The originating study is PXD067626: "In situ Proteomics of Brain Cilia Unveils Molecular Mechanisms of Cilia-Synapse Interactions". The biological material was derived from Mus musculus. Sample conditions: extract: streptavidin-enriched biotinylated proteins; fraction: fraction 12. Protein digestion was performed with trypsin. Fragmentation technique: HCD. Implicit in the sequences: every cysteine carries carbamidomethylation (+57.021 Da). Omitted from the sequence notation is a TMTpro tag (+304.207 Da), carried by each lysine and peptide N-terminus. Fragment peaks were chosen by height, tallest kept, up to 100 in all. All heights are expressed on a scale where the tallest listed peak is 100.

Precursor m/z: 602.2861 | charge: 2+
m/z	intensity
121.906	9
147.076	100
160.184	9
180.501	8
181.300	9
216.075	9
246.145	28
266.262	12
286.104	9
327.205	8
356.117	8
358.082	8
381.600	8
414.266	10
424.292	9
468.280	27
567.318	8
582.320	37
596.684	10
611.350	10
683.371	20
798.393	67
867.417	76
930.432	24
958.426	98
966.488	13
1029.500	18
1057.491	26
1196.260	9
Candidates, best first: {"YNTDCVQ": "secure"}
Mods: only the fixed ones; Elemental formula: C44[13C]7H79N11[15N]2O18S; Calculated monoisotopic mass: 1202.5562 Da; Mass error: +1.2 ppm; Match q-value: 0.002; Source protein: Sodium/potassium-transporting ATPase subunit alpha-3 (Atp1a3, Q6PIC6); Location: 45-51; Precursor neutral mass: 1202.558 Da; Stretches of unproven order: none
What each peak is:
m/z 147.076: y(1)
m/z 958.426: b(5)
m/z 798.393: b(4)
m/z 582.320: b(2)
m/z 246.145: y(2)
m/z 468.280: b(1)
m/z 1057.491: b(6)
m/z 930.432: a(5)
m/z 683.371: b(3)
m/z 1029.500: a(6)